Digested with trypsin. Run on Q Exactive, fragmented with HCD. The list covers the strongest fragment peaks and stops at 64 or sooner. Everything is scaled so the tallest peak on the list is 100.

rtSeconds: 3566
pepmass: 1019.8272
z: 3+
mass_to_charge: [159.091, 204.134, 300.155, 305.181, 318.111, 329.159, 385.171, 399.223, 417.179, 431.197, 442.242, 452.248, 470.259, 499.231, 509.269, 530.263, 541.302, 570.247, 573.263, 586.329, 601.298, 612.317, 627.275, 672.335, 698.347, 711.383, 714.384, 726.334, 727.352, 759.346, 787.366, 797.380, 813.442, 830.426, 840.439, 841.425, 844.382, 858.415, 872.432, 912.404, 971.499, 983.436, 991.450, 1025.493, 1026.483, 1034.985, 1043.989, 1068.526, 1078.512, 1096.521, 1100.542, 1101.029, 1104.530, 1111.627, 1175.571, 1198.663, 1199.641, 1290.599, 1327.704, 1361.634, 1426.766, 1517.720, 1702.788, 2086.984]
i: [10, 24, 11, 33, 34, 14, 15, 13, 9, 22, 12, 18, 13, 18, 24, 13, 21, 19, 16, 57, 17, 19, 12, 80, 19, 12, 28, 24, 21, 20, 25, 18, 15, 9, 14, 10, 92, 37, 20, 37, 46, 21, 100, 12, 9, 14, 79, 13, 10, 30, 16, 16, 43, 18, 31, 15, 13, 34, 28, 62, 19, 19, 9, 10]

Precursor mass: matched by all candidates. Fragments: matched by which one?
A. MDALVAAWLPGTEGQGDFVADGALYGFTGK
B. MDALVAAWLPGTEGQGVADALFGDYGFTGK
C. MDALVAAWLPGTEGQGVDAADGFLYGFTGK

Answer: B
Number of matched b and y ions: 16 for A, 23 for B and 19 for C.

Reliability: 99%
Marked peaks: y(9) 991.450; y(8) 844.382; b(7) 672.335; y(21)(2+) 1043.989; y(13) 1361.634; b(9) 971.499; y(10) 1104.530; b(8) 858.415; b(3) 318.111; y(12) 1290.599; y(3) 305.181; y(11) 1175.571; y(7) 787.366; y(5) 509.269; y(2) 204.134; b(4) 431.197; y(15) 1517.720; PGTEGQ internal 570.247; y(4) 452.248; b(6) 601.298; y(22)(2+) 1100.542; PGTE internal 385.171; y(21)-H2O(2+) 1034.985; AAW internal 329.159; DALV internal 399.223; b(5) 530.263; AAWL internal 442.242; DAL internal 300.155; immonium W 159.091; y(21) 2086.984; a(8) 830.426; y(17) 1702.788